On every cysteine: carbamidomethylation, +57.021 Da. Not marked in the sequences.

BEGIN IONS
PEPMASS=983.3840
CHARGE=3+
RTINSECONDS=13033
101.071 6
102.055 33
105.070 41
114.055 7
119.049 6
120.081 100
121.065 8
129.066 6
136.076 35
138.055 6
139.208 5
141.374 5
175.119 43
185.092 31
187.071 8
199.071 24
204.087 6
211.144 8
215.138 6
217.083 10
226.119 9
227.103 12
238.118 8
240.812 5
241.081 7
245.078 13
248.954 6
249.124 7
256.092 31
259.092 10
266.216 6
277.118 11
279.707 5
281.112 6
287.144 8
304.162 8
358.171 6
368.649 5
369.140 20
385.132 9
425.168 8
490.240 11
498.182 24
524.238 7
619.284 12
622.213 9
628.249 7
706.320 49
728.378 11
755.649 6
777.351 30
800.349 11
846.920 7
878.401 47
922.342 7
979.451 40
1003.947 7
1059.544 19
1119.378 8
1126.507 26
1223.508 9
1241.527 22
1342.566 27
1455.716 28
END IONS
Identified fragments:
m/z 175.119: y1+
m/z 304.162: y2+
m/z 490.240: y3+
m/z 619.284: y4+
m/z 706.320: y5+
m/z 777.351: y6+
m/z 878.401: y7+
m/z 979.451: y8+
m/z 1126.507: y9+
m/z 1241.527: y10+
m/z 114.055: b1+
m/z 185.092: b2+
m/z 369.140: b4-H3PO4+
m/z 498.182: b5-H3PO4+
m/z 1119.378: b10-H3PO4+
m/z 187.071: int AD
m/z 199.071: int TD-H2O
m/z 215.138: int IT
m/z 217.083: int TD
m/z 227.103: int EP
m/z 249.124: int FT
m/z 277.118: int FE
m/z 622.213: int PES[+79.9663]EV
m/z 102.055: immonium E
m/z 120.081: immonium F
Interpretation: [+42.0106]-AADS[+79.9663]EPES[+79.9663]EVFEITDFTTASEWER [70%]; or [+42.0106]-AADS[+79.9663]EPESEVFEIT[+79.9663]DFTTASEWER [25%]
Precursor neutral mass: 2947.130 Da

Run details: The sample derives from Homo sapiens. The sample: health: multiple myeloma; strain: AMO-1; extract: phosphopeptide enrichment (Fe3+-IMAC). The protein sample was treated with trypsin for digestion. These are HCD spectra acquired on Q Exactive Plus.